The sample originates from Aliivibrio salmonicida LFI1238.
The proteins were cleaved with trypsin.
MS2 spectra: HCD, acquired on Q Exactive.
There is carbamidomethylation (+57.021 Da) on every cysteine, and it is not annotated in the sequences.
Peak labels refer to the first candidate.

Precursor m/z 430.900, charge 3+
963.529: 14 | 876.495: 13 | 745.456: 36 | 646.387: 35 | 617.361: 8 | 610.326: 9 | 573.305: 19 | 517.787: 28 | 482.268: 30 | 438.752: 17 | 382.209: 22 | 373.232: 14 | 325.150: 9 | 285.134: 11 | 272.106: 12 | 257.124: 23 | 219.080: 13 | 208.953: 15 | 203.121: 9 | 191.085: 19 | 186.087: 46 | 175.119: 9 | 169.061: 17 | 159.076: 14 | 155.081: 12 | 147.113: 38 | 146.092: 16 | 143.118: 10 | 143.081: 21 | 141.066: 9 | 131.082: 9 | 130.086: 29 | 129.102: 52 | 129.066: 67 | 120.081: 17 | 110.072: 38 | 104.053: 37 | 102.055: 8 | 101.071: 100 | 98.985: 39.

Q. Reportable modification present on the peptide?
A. No.

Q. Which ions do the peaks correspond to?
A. y1 = 147.11 | y5 = 646.39 | y6 = 745.46 | y6 2+ = 373.23 | y7 = 876.50 | y7 2+ = 438.75 | y8 = 963.53 | y8 2+ = 482.27 | y9 2+ = 517.79 | y11 2+ = 610.33 | b2 = 129.07 | b3 = 257.12 | y1-H2O = 129.10 | y1-NH3 = 130.09 | y10-NH3 2+ = 573.31 | a2 = 101.07 | internal AS-CO = 131.08 | internal AS-H2O = 141.07 | internal AS = 159.08 | internal GQ = 186.09 | internal SM-CO = 191.09 | internal SM = 219.08 | imm(E) = 102.06 | imm(M) = 104.05

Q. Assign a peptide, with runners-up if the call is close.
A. AGQASMVTRLEK
Estimated confidence: 99%
Not ruled out: nothing close

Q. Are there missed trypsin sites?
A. Yes: after R9 (1 in all).

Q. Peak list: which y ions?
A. y1, y5, y6, y7, y8, y9 and y11.

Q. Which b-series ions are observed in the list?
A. b2 and b3.

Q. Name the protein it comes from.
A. Fructose-bisphosphate aldolase (fbaA, B6EMW3), residues 336 to 347.